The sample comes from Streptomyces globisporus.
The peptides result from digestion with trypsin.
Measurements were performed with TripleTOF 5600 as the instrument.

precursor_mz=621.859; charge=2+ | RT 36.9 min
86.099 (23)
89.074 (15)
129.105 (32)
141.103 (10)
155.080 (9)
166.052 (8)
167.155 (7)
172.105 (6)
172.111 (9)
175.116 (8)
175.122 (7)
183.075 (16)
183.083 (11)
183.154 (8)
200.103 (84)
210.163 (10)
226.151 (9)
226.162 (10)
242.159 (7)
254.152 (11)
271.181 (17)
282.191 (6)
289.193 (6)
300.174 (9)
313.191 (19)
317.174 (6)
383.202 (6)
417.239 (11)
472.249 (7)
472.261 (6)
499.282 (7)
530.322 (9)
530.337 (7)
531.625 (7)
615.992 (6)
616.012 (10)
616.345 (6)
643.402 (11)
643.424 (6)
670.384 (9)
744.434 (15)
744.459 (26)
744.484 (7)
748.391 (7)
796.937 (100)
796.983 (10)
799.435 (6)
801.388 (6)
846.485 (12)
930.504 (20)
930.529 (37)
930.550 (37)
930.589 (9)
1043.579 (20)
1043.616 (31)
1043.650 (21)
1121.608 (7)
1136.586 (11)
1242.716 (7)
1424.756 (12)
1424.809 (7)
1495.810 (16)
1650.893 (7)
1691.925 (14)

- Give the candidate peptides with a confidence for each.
  AQIWTLIQAAK (prob. 99%)

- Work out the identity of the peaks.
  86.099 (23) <immonium L/I>
89.074 (15) <n/a>
129.105 (32) <n/a>
141.103 (10) <n/a>
155.080 (9) <n/a>
166.052 (8) <n/a>
167.155 (7) <n/a>
172.105 (6) <n/a>
172.111 (9) <a2>
175.116 (8) <n/a>
175.122 (7) <n/a>
183.075 (16) <b2-NH3>
183.083 (11) <n/a>
183.154 (8) <n/a>
200.103 (84) <b2>
210.163 (10) <n/a>
226.151 (9) <n/a>
226.162 (10) <n/a>
242.159 (7) <n/a>
254.152 (11) <n/a>
271.181 (17) <n/a>
282.191 (6) <n/a>
289.193 (6) <y3>
300.174 (9) <n/a>
313.191 (19) <b3>
317.174 (6) <n/a>
383.202 (6) <n/a>
417.239 (11) <y4>
472.249 (7) <n/a>
472.261 (6) <n/a>
499.282 (7) <n/a>
530.322 (9) <n/a>
530.337 (7) <y5>
531.625 (7) <n/a>
615.992 (6) <n/a>
616.012 (10) <n/a>
616.345 (6) <n/a>
643.402 (11) <n/a>
643.424 (6) <y6>
670.384 (9) <n/a>
744.434 (15) <n/a>
744.459 (26) <y7>
744.484 (7) <n/a>
748.391 (7) <n/a>
796.937 (100) <n/a>
796.983 (10) <n/a>
799.435 (6) <n/a>
801.388 (6) <n/a>
846.485 (12) <n/a>
930.504 (20) <n/a>
930.529 (37) <n/a>
930.550 (37) <y8>
930.589 (9) <n/a>
1043.579 (20) <n/a>
1043.616 (31) <y9>
1043.650 (21) <n/a>
1121.608 (7) <n/a>
1136.586 (11) <n/a>
1242.716 (7) <n/a>
1424.756 (12) <n/a>
1424.809 (7) <n/a>
1495.810 (16) <n/a>
1650.893 (7) <n/a>
1691.925 (14) <n/a>